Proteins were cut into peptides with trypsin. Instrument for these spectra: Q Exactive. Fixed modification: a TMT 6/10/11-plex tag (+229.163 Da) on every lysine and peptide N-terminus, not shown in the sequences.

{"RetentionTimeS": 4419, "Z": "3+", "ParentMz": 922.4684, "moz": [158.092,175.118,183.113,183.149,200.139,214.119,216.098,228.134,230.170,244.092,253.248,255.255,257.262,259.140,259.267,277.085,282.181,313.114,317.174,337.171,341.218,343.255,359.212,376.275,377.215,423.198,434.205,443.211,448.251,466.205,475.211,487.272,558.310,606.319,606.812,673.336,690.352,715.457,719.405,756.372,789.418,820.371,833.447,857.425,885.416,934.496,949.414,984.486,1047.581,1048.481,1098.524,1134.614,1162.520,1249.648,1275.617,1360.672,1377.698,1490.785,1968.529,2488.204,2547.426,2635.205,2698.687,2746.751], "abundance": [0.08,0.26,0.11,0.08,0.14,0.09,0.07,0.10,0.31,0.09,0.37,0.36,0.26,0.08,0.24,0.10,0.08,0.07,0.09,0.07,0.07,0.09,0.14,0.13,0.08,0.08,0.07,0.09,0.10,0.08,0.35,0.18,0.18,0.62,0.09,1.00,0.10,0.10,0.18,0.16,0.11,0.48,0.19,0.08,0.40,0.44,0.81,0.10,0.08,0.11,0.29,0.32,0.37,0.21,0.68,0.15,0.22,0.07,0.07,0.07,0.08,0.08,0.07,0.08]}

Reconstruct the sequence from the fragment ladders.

Converting the precursor at m/z 922.4684 (3+) to neutral mass gives 2764.383 Da.

For the y series, read from the C-terminus and start from water plus a proton (19.018):
y1 175.118: +156.100 = R
y3 377.215: +202.097 = tentatively A + M, or C + V, or T + T, order unknown
y4 448.251: +71.036 = A
y6 606.319: +158.068 = tentatively A + S, or G + T, order unknown
y7 719.405: +113.086 = L/I
y8 833.447: +114.042 = N
y9 934.496: +101.049 = T
y10 1047.581: +113.085 = L/I
y11 1134.614: +87.033 = S
y12 1249.648: +115.034 = D
y13 1377.698: +128.050 = Q
y14 1490.785: +113.087 = L/I
Subtracting the last y ion from MH+: 1274.61 = an unresolved gap

Here is the b series, read from the N-terminus and starting from a proton (1.007):
b1 359.212: +358.205 = E with the terminal +229.16
b2 487.272: +128.060 = Q
b3 558.310: +71.038 = A
b4 673.336: +115.026 = D
b5 820.371: +147.035 = M(+15.99)
b6 949.414: +129.043 = E
b7 1048.481: +99.067 = V
b8 1162.520: +114.039 = N
b9 1275.617: +113.097 = L/I

So far the sequence reads EQADM[Oxidation]EVNLLQDSLTNL[158.068]A[202.097]R, with masses in place of the unread parts. L stands for leucine or isoleucine, which have the same mass.

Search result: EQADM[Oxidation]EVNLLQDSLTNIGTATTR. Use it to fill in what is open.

- GT: calculated 158.069, observed 158.068
- TT: calculated 202.095, observed 202.097
Its calculated mass is 2764.375 Da, and the precursor gives 2764.383.

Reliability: 99%
Assignments:
y1-NH3 158.092
y1 175.118
internal NL-CO 200.139
internal VN 214.119
internal TN 216.098
internal NL 228.134
cleaved tag 230.170
internal QD 244.092
y2-NH3 259.140
internal M[Oxidation]E 277.085
internal NLL 341.218
b1 359.212
y3 377.215
y4 448.251
b2 487.272
b3 558.310
y6 606.319
b4 673.336
y7 719.405
b5-CH4SO 756.372
b5 820.371
y8 833.447
b6-CH4SO 885.416
y9 934.496
b6 949.414
b7-CH4SO 984.486
y10 1047.581
b7 1048.481
b8-CH4SO 1098.524
y11 1134.614
b8 1162.520
y12 1249.648
b9 1275.617
y13-NH3 1360.672
y13 1377.698
y14 1490.785